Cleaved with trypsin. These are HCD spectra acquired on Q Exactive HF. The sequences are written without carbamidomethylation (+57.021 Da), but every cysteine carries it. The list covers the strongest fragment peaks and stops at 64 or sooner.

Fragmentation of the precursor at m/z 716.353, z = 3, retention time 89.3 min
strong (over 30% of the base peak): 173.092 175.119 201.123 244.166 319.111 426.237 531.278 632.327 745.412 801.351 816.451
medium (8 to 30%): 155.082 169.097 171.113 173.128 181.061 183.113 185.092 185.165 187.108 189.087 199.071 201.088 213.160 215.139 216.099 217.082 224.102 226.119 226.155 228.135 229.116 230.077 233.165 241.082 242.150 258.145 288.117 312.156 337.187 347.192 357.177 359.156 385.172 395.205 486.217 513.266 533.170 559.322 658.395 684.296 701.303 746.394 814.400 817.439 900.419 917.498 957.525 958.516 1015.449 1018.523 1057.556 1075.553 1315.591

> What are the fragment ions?
347.192: y3 +AEK
531.278: y5 +PS
632.327: y6 +T
745.412: y7 +I
816.451: y8 +A
917.498: y9 +T
1018.523: y10 +T
1075.553: y11 +G
201.123: b2 +IS
701.303: b7
814.400: b8 +I
258.145: y2-H2O
513.266: y5-H2O
1057.556: y11-H2O
183.113: b2-H2O
312.156: b3-H2O
684.296: b7-NH3
173.128: a2
288.117: internal SEA
357.177: internal NIE
359.156: internal SEAA
385.172: internal PSAE
486.217: internal NIEE

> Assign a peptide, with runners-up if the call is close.
#1 ISEAADNIEEGTTAITPSAEK - almost certain

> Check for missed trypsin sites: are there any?
The peptide contains none.

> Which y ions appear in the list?
y3, y5, y6, y7, y8, y9, y10 and y11.

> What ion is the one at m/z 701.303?
m/z 701.303 is assigned as b7, that is, the first 7 residues (ISEAADN), charge 1+.